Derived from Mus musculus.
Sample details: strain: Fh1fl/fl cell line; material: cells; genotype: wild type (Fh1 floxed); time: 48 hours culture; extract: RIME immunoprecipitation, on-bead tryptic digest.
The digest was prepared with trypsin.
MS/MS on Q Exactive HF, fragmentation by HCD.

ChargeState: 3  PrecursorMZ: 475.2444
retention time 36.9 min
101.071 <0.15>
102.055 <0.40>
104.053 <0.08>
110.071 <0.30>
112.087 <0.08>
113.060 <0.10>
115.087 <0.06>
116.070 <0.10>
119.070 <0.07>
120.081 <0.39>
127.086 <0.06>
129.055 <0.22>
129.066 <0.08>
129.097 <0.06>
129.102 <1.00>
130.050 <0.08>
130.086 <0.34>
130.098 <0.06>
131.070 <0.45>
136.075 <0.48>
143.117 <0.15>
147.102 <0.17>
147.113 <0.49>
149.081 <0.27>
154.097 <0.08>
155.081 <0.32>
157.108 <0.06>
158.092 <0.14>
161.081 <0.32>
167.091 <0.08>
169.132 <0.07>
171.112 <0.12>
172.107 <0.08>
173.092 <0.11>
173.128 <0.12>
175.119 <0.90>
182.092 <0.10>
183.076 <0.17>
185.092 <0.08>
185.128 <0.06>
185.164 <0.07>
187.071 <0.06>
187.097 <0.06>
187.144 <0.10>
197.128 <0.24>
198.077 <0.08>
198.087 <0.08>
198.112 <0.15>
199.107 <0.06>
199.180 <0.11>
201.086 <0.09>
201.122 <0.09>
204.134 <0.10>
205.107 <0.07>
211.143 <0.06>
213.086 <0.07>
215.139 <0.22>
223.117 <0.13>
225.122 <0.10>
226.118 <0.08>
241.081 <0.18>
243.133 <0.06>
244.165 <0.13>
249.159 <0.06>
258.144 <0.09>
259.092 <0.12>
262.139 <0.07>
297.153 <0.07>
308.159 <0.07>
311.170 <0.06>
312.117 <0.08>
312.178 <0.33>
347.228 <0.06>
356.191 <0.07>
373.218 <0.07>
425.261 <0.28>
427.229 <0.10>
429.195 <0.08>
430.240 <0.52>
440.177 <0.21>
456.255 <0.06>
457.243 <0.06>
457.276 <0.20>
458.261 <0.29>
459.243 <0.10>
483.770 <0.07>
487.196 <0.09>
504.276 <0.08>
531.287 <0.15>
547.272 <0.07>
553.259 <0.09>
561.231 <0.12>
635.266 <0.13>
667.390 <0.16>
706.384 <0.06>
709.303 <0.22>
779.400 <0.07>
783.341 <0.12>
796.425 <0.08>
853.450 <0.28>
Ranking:
* QAEEIGEK[Glutaryl]LHR | 0.90
Molecular formula: C60H98N18O22; Precursor error: +0.7 ppm; Explained intensity: 27%; Bonds covered: 7 of 10; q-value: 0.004; Protein: Plectin (Plec, Q9QXS1); Protein positions: 2554-2564; Measured neutral mass: 1422.711 Da; Residues the ladder does not order: Q1-E4
Fragment annotation: 101.07 a1+; 102.06 imm E; 110.07 imm H; 112.09 imm R-NH3; 157.11 y1-H2O+; 158.09 y1-NH3+; 172.11 a2+; 175.12 y1+; 182.09 b2-H2O+; 183.08 b2-NH3+; 312.12 b3-NH3+; 312.18 y2+; 425.26 y3+; 427.23 y6++; 429.20 int. GEK[Glutaryl]; 440.18 b4-H2O+; 483.77 y7++; 553.26 b5-H2O+; 667.39 y4+; 779.40 y5-NH3+; 796.43 y5+; 853.45 y6+